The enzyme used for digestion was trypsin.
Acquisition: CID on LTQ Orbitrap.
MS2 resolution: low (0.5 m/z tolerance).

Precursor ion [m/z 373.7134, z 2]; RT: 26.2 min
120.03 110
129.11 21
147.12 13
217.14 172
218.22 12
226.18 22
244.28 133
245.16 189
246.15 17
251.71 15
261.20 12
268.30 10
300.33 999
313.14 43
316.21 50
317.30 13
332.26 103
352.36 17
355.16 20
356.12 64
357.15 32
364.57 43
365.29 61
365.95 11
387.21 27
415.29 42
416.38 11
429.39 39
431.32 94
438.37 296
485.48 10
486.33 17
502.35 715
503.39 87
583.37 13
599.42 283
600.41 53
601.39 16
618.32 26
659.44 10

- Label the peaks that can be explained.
  y1: 147.12
y2: 261.20
y3: 332.26
y4: 431.32
y5: 502.35
y6: 599.42
y6++: 300.33
b2: 245.16
b3: 316.21
b4: 415.29
b5: 486.33
b6: 600.41
y1-H2O: 129.11
a2: 217.14
a4: 387.21
b4 M+1: 416.38
y5 M+1: 503.39
b6 M+1: 601.39

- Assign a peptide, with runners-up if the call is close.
  FPAVANK - 0.99

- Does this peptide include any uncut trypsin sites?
  No.

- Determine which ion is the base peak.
  The annotation at m/z 300.33 is y6++, which stands for the last 6 residues (PAVANK), charge 2+.

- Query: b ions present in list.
  b2, b3, b4, b5 and b6.